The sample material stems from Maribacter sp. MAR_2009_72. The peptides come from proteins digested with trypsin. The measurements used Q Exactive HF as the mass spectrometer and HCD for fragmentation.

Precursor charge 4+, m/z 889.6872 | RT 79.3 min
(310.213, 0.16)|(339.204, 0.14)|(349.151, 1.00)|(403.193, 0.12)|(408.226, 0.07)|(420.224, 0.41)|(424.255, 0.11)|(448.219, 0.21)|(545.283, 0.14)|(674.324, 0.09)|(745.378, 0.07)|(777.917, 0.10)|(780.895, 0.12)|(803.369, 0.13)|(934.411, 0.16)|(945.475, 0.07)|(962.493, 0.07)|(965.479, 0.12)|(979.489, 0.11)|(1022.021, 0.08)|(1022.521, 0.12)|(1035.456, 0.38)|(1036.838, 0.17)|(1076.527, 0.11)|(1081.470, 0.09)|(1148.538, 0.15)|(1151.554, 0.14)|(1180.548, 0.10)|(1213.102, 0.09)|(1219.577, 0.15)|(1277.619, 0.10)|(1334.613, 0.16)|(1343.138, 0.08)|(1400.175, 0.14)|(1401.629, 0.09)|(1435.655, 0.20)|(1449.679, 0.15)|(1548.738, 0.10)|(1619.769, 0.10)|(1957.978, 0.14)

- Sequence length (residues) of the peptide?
  Its length is 32 residues.

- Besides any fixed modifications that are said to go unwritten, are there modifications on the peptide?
  The answer is no.

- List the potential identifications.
  YANVPIVNMESSVGHPLQALTDAITMEEHNFK
P(correct): 0.99
Other possibilities: nothing close

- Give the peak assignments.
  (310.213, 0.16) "int. VPI"|(339.204, 0.14) "int. PLQ"|(349.151, 1.00) "b3"|(403.193, 0.12) "?"|(408.226, 0.07) "y3"|(420.224, 0.41) "a4"|(424.255, 0.11) "int. NVPI"|(448.219, 0.21) "b4"|(545.283, 0.14) "?"|(674.324, 0.09) "y5"|(745.378, 0.07) "?"|(777.917, 0.10) "?"|(780.895, 0.12) "?"|(803.369, 0.13) "y6"|(934.411, 0.16) "y7"|(945.475, 0.07) "?"|(962.493, 0.07) "?"|(965.479, 0.12) "?"|(979.489, 0.11) "y17++"|(1022.021, 0.08) "?"|(1022.521, 0.12) "?"|(1035.456, 0.38) "y8"|(1036.838, 0.17) "y28+++"|(1076.527, 0.11) "y19++"|(1081.470, 0.09) "?"|(1148.538, 0.15) "y9"|(1151.554, 0.14) "?"|(1180.548, 0.10) "?"|(1213.102, 0.09) "y22++"|(1219.577, 0.15) "y10"|(1277.619, 0.10) "y23++"|(1334.613, 0.16) "y11"|(1343.138, 0.08) "y24++"|(1400.175, 0.14) "?"|(1401.629, 0.09) "?"|(1435.655, 0.20) "y12"|(1449.679, 0.15) "y26++"|(1548.738, 0.10) "y13"|(1619.769, 0.10) "y14"|(1957.978, 0.14) "y17"

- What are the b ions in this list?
  b3 and b4.

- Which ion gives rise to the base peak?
  m/z 349.151, ion b3, the first 3 residues (YAN), charge 1+.